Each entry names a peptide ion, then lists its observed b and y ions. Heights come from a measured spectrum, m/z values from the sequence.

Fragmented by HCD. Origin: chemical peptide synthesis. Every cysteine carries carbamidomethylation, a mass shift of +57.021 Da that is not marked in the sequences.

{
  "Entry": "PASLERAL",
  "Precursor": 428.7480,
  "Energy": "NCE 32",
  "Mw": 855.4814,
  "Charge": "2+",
  "ms2": [[132.102, 50, "y1"], [169.097, 230, "b2"], [256.129, 60, "b3"], [327.682, 10, "b6 2+"], [359.240, 60, "y3"], [363.201, 20, "b7 2+"], [488.283, 120, "y4"], [601.367, 140, "y5"], [688.399, 1000, "y6"], [759.436, 970, "y7"]]
}

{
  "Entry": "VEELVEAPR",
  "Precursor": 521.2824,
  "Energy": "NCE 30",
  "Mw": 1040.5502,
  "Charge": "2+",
  "ms2": [[175.119, 30, "y1"], [229.118, 600, "b2"], [272.172, 100, "y2"], [286.164, 30, "y5 2+"], [343.209, 280, "y3"], [358.161, 320, "b3"], [471.245, 110, "b4"], [472.251, 590, "y4"], [571.320, 620, "y5"], [684.404, 460, "y6"], [813.446, 1000, "y7"], [942.489, 230, "y8"]]
}

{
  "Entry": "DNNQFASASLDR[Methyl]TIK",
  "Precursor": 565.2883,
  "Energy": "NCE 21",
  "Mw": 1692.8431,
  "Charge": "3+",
  "ms2": [[230.077, 240, "b2"], [266.184, 10, "y4 2+"], [344.120, 60, "b3"], [459.274, 30, "y8 2+"], [472.179, 80, "b4"], [502.790, 150, "y9 2+"], [538.309, 510, "y10 2+"], [611.843, 840, "y11 2+"], [619.247, 20, "b5"], [675.872, 410, "y12 2+"], [732.894, 1000, "y13 2+"]]
}

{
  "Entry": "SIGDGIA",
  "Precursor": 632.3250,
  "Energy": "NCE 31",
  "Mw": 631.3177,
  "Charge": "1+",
  "ms2": [[201.123, 571, "b2"], [203.139, 48, "y2"], [258.145, 286, "b3"], [260.160, 95, "y3"], [373.172, 571, "b4"], [375.187, 48, "y4"], [430.193, 595, "b5"], [432.209, 536, "y5"], [543.277, 1000, "b6"], [545.293, 48, "y6"]]
}

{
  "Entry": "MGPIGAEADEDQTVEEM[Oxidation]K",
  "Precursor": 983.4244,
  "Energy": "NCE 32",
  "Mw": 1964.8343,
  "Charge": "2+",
  "ms2": [[147.113, 110, "y1"], [286.122, 1000, "b3"], [294.148, 340, "y2"], [399.206, 120, "b4"], [423.191, 230, "y3"], [456.228, 100, "b5"], [527.265, 140, "b6"], [552.233, 670, "y4"], [651.302, 240, "y5"], [656.307, 90, "b7"], [752.349, 210, "y6"], [880.408, 250, "y7"], [889.393, 280, "y16 2+"], [995.435, 150, "y8"], [1239.505, 210, "y10"], [1310.542, 350, "y11"], [1315.547, 100, "b13"], [1439.584, 340, "y12"], [1510.621, 160, "y13"], [1567.643, 700, "y14"]]
}

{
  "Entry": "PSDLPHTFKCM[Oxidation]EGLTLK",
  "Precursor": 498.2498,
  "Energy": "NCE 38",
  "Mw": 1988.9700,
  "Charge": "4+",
  "ms2": [[147.113, 1000, "y1"], [185.092, 190, "b2"], [260.197, 340, "y2"], [300.119, 720, "b3"], [324.161, 160, "b6 2+"], [361.245, 260, "y3"], [395.190, 30, "b10 3+"], [413.203, 340, "b4"], [448.219, 50, "b8 2+"], [474.329, 30, "y4"], [494.248, 90, "y12 3+"], [506.223, 30, "b13 3+"], [510.256, 280, "b5"], [526.599, 40, "y13 3+"], [531.350, 230, "y5"], [548.280, 160, "y9 2+"], [564.293, 40, "y14 3+"], [621.815, 80, "y10 2+"], [647.315, 60, "b6"], [660.393, 130, "y6"], [672.339, 100, "y11 2+"], [740.868, 60, "y12 2+"], [789.394, 80, "y13 2+"], [807.428, 50, "y7"], [895.431, 40, "b8"], [903.450, 190, "y15 2+"], [967.459, 110, "y8"], [1095.554, 40, "y9"], [1242.622, 50, "y10"], [1343.670, 30, "y11"]]
}

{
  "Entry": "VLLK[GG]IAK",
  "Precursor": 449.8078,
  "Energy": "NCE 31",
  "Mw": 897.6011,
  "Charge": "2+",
  "ms2": [[147.113, 90, "y1"], [213.160, 300, "b2"], [218.150, 90, "y2"], [331.234, 160, "y3"], [343.732, 30, "y5 2+"], [400.274, 40, "y6 2+"], [568.382, 10, "b4"], [573.372, 330, "y4"], [686.456, 1000, "y5"], [799.540, 350, "y6"]]
}